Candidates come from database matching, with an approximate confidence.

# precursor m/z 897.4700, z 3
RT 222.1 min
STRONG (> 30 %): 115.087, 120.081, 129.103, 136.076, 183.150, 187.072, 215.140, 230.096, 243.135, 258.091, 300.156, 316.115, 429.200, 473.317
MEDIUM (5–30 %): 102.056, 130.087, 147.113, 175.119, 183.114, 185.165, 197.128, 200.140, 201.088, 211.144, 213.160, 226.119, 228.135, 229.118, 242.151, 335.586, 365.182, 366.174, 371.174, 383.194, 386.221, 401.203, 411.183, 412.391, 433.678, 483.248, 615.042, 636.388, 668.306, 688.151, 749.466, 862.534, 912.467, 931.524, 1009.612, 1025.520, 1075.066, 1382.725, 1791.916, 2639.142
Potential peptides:
1) LEGELVPC(cam)PLAEEN(deam)EFILYAVRK (confidence 0.85)
Mods: carbamidomethylation on C8 and deamidation on N14; Monoisotopic mass: 2689.3673 Da; Intensity explained: 51%; Cleavages seen: 12 of 22; From protein: Sortilin-related receptor (SORL1, Q92673); Organism: Homo sapiens; Measured neutral mass: 2689.388 Da
Identified fragments:
m/z 147.113: y1
m/z 473.317: y4
m/z 636.388: y5
m/z 749.466: y6
m/z 862.534: y7
m/z 1009.612: y8
m/z 1382.725: y11
m/z 1025.520: y17^2
m/z 1075.066: y18^2
m/z 243.135: b2
m/z 300.156: b3
m/z 429.200: b4
m/z 129.103: y1-H2O
m/z 130.087: y1-NH3
m/z 411.183: b4-H2O
m/z 215.140: a2
m/z 401.203: a4
m/z 316.115: int EGE
m/z 371.174: int C(cam)PL
m/z 668.306: int PC(cam)PLAE
m/z 102.056: imm(E)
m/z 120.081: imm(F)
m/z 136.076: imm(Y)

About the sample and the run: Sample: Homo sapiens. Sample conditions: material: peripheral blood mononuclear cells; treatment: untreated control; extract: nuclear proteins; method: Q Exactive LC-MS/MS. Proteolysis was carried out with trypsin. The data were collected using HCD fragmentation.